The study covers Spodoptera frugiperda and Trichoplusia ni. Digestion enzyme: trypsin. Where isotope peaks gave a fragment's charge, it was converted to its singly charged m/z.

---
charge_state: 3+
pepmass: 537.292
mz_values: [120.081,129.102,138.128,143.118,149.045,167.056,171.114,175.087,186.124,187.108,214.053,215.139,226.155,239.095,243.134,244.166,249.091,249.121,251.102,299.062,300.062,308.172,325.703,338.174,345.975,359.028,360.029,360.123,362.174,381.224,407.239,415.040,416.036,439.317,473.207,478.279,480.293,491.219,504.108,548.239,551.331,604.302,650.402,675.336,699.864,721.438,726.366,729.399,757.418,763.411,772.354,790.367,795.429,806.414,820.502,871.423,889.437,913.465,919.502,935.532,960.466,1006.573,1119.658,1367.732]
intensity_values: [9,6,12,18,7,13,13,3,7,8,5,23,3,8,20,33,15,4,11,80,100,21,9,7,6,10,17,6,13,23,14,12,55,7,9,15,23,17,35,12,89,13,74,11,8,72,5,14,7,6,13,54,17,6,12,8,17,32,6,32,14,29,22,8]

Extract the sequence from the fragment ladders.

A neutral mass of 1608.854 Da follows from the precursor at m/z 537.292 with charge 3+.

For the y series, read from the C-terminus and start from water plus a proton (19.018):
y2 244.166: +225.148 = a gap (could be K + P, in either order)
y3 381.224: +137.058 = H
y4 480.293: +99.069 = V
y5 551.331: +71.038 = A
y6 650.402: +99.071 = V
y7 721.438: +71.036 = A
y8 820.502: +99.064 = V
y9 935.532: +115.030 = D
y10 1006.573: +71.041 = A
y11 1119.658: +113.085 = L/I
y13 1367.732: +248.074 = a gap (could be M(+15.99) + T, in either order)
Delta (MH+ - last y): 242.13 = a gap (could be E + L/I, or K + N, in either order)

b series read N-terminus first; origin at a proton (1.007):
b2 243.134: +242.127 = a gap (could be E + L/I, or K + N, in either order)
b4 491.219: +248.085 = a gap (could be M(+15.99) + T, in either order)
b5 604.302: +113.083 = L/I
b6 675.336: +71.034 = A
b7 790.367: +115.031 = D
b8 889.437: +99.070 = V
b9 960.466: +71.029 = A

Reading, N- to C-terminus: [242.127 Da][248.085 Da]LADVAVAVH[225.148 Da] (unresolved stretches are given as masses). Read L as L or I.

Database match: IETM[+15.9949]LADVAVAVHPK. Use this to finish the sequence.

- IE: calculated 242.127, observed 242.127
- TM[+15.9949]: calculated 248.083, observed 248.085
- PK: calculated 225.148, observed 225.148
Whole peptide: calculated 1608.855 Da, measured 1608.854.

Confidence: 99%
Matched peaks:
ion	m/z
y_1-H2O	129.10
int. VA-CO	143.12
int. VA	171.11
a_2	215.14
y_2-H2O	226.16
b_2	243.13
y_2	244.17
int. TM[+15.9949]	249.09
int. AVH	308.17
y_6++	325.70
int. TM[+15.9949]L	362.17
y_3	381.22
int. VAVH	407.24
b_4-H2O	473.21
y_4	480.29
b_4	491.22
y_5	551.33
b_5	604.30
y_6	650.40
b_6	675.34
y_7	721.44
b_7-CH4SO	726.37
b_7-H2O	772.35
b_7	790.37
y_8	820.50
b_8-H2O	871.42
b_8	889.44
y_9	935.53
b_9	960.47
y_10	1006.57
y_11	1119.66
y_13	1367.73